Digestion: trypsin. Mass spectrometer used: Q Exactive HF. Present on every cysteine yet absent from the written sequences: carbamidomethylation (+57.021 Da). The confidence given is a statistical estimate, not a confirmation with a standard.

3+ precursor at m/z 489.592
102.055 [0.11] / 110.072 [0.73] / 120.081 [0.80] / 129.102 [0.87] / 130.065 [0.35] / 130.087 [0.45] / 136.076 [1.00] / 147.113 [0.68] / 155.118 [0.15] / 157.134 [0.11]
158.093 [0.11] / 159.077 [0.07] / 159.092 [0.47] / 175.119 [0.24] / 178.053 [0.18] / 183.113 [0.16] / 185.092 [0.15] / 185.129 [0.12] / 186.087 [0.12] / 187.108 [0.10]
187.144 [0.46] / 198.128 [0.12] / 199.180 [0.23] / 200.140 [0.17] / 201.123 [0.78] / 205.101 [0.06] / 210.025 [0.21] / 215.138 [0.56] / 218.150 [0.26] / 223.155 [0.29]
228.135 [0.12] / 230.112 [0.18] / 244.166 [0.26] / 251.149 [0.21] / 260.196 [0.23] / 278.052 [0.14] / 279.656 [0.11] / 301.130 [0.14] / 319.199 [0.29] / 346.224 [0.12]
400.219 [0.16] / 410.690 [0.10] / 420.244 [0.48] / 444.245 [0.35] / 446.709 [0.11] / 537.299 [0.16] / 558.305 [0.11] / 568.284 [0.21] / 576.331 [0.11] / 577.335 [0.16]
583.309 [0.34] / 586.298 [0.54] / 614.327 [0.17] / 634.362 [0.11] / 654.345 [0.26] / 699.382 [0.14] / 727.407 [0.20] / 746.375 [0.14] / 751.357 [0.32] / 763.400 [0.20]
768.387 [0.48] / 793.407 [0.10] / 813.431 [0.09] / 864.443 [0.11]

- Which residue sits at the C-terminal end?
  The residue is lysine (K).

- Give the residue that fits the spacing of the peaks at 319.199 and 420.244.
  Peak-to-peak difference 101.045; matches threonine (T), residue mass 101.048.

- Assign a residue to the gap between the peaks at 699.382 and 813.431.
  Spacing 114.049 -> asparagine (N), residue mass 114.043.

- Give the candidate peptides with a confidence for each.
    KAAEWLNAYTTAK | almost certain

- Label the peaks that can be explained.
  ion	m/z
imm. Y	136.076
y1-H2O	129.102
y2-NH3	201.123
y1	147.113
b5	586.298
y4	420.244
y7	768.387
imm. W	159.092
y1-NH3	130.087
y5	583.309
y7-NH3	751.357
y3	319.199
y2	218.150
y6	654.345
b5-H2O	568.284
b2	200.140
b4	400.219
b2-NH3	183.113
b6	699.382
int. NA	186.087
int. LN	228.135
y8-NH3	864.443
int. NA-CO	158.093
a5	558.305
imm. E	102.055
b7	813.431